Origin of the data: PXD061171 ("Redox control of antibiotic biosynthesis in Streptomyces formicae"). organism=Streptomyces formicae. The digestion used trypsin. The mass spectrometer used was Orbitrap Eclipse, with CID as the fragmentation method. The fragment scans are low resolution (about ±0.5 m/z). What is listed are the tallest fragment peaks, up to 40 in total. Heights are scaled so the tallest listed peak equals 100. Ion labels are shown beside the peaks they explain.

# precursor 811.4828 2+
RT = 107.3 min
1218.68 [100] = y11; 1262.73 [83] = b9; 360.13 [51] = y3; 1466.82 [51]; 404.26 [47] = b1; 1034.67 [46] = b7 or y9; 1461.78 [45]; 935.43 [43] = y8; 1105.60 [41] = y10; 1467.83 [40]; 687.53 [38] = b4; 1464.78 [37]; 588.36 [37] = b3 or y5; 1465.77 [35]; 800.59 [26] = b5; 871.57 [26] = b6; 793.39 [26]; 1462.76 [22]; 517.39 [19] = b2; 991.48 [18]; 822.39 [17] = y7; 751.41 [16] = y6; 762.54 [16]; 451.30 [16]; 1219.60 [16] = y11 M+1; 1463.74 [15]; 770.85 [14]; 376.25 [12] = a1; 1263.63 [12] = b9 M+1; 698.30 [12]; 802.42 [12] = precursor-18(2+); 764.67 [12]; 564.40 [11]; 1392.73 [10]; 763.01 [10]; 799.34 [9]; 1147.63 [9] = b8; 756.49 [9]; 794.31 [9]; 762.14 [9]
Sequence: [TMTpro]-VLAVLAYLDQGR, near certain
Molecular formula: C68[13C]7H125N17[15N]2O20
Precursor mass error: -0.8 ppm
Backbone bonds with an ion: 7 of 11
Protein match: Putative two-component system response regulator (KY5_2211, A0A291Q682)
Residues: 205-216
Protein's organism: Streptomyces formicae
Measured neutral mass: 1620.951 Da
Stretches of unproven order: A3-V4, Y7-L8, Q10-R12